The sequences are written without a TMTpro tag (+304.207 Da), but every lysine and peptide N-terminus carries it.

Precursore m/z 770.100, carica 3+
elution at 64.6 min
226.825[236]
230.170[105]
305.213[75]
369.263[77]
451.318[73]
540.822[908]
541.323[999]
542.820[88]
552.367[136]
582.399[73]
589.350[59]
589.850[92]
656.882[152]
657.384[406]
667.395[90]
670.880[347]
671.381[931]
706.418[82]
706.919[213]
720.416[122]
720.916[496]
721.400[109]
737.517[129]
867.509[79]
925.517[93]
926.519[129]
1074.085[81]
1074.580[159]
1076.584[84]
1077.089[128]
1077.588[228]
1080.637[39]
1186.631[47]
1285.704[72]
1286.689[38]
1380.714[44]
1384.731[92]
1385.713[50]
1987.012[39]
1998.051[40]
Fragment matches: intact tag = 305.213, y1 = 451.318, b4^2 = 542.820, y2 = 552.367, y3 = 667.395, b7^2 = 721.400, y5 = 867.509
Call: MTKDLEDSIDTK [90%]
Modified residues: only the fixed ones; Calculated mass: 2307.2813 Da; Bond coverage: 5 of 11; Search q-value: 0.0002; Protein match: Prepilin-type N-terminal cleavage/methylation domain-containing protein (Bd2210, Q6ML13); Observed mass: 2307.278 Da; Order not shown by the fragments: M1-D4, L5-D7, S8-I9

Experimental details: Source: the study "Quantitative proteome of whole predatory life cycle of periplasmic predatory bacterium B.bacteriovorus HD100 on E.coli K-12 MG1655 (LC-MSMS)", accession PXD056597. The material is from Bdellovibrio bacteriovorus HD100. Recorded for this sample: strain: HD100 and K-12 MG1655; material: cell pellet; genotype: wild type; medium: Ca/HEPES buffer. Digestion enzyme: trypsin. Run on Orbitrap Fusion Lumos.